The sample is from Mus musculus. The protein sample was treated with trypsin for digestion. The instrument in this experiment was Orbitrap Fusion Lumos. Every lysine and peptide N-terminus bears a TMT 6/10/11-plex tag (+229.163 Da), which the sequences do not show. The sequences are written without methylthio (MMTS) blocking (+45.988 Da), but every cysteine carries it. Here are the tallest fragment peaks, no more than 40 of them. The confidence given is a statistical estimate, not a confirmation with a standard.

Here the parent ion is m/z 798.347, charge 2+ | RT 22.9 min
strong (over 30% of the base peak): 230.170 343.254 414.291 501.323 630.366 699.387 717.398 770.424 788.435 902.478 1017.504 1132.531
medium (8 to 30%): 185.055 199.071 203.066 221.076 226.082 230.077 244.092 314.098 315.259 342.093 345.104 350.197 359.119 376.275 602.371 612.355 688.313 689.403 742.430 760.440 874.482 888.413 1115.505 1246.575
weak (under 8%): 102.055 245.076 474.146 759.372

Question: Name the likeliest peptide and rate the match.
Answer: LASESANDDNEDS 0.99

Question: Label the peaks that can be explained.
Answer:
mz,ion
102.055,imm. E
203.066,y2-H2O
221.076,y2
226.082,internal-NE-H2O
230.077,internal-ND
230.170,tag ion
244.092,internal-NE
245.076,internal-ED
315.259,a1
343.254,b1
345.104,internal-NDD
359.119,internal-DNE
414.291,b2
474.146,internal-DDNE
501.323,b3
602.371,a4
612.355,b4-H2O
630.366,b4
689.403,a5
699.387,b5-H2O
717.398,b5
760.440,a6
770.424,b6-H2O
788.435,b6
874.482,a7
902.478,b7
1017.504,b8
1115.505,b9-NH3
1132.531,b9
1246.575,b10

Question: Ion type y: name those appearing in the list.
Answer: y2.

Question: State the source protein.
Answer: Hepatoma-derived growth factor-related protein 2 (Hdgfl2, Q3UMU9), residues 657 to 669.

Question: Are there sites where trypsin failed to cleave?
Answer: The peptide contains none.